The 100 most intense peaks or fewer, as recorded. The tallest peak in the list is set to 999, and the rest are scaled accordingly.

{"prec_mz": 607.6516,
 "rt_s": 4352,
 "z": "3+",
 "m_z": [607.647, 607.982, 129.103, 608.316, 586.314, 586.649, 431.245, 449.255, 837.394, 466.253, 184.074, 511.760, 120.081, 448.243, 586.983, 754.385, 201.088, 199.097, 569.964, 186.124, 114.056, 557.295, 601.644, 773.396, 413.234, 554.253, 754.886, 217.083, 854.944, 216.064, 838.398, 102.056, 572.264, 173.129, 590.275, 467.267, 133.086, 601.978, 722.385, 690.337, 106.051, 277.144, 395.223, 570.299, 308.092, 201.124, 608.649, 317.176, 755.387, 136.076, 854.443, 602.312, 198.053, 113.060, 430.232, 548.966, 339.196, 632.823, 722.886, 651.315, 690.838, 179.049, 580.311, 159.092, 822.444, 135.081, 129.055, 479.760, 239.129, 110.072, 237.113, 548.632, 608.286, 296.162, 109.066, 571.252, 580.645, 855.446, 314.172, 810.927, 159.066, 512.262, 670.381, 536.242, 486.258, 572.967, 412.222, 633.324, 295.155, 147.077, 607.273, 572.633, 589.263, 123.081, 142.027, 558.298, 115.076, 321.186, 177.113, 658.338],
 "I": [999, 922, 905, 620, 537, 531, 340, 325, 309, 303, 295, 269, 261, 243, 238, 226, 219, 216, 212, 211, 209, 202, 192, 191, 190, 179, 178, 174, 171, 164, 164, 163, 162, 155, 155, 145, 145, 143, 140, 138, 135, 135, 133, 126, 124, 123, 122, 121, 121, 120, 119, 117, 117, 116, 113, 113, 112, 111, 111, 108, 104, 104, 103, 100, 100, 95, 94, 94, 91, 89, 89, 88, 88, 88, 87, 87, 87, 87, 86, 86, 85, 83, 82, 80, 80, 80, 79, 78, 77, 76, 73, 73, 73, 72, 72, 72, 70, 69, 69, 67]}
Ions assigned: parent³⁺ = 607.647 | parent³⁺ isotope = 607.982 | parent³⁺ 2nd isotope = 608.316 | parent-CH4SO³⁺ = 586.314 | parent-CH4SO³⁺ isotope = 586.649 | y(6) = 837.394 | y(8)²⁺ = 511.760 | parent-CH4SO³⁺ 2nd isotope = 586.983 | y(12)²⁺ = 754.385 | b(2) = 201.088 | y(14)³⁺ = 569.964 | b(1) = 114.056 | b(5) = 557.295 | parent-H2O³⁺ = 601.644 | y(6)-CH4SO = 773.396 | y(12)²⁺ isotope = 754.886 | y(2)-H2O = 217.083 | y(14)²⁺ isotope = 854.944 | y(6) isotope = 838.398 | immonium E = 102.056 | parent-H2O³⁺ isotope = 601.978 | y(12)-CH4SO²⁺ = 722.385 | y(11)²⁺ = 690.337 | y(1) = 106.051 | y(14)³⁺ isotope = 570.299 | parent³⁺ 3rd isotope = 608.649 | y(12)²⁺ 2nd isotope = 755.387 | y(14)²⁺ = 854.443 | parent-H2O³⁺ 2nd isotope = 602.312 | y(10)²⁺ = 632.823 | y(12)-CH4SO²⁺ isotope = 722.886 | y(5) = 651.315 | y(11)²⁺ isotope = 690.838 | immonium W = 159.092 | y(14)-CH4SO²⁺ = 822.444 | y(8)-CH4SO²⁺ = 479.760 | b(3)-H2O = 296.162 | y(14)²⁺ 2nd isotope = 855.446 | b(3) = 314.172 | y(13)²⁺ = 810.927 | y(8)²⁺ isotope = 512.262 | b(6) = 670.381 | int. KDLE = 486.258 | y(10)²⁺ isotope = 633.324 | b(5) isotope = 558.298 | y(11)-CH4SO²⁺ = 658.338
Best hit: (ac)-ASLKDLEGKWRLM(ox)ES, probability 99%
Modifications: acetylation on the N-terminus and oxidation on M13 | Elemental formula: C79H129N21O26S | Theoretical neutral mass: 1819.9138 Da | From protein: Fatty acid-binding protein 5 (Fabp5, Q05816) | Position in protein: 2-16 | Taxon: Mus musculus | Observed mass: 1819.933 Da

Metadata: Sample species: Mus musculus. Sample details: material: brain; strain: C57BL/KS; genotype: Lepr db/+; health: lean control; time: age 15 weeks. Digestion enzyme: none used. These are HCD spectra.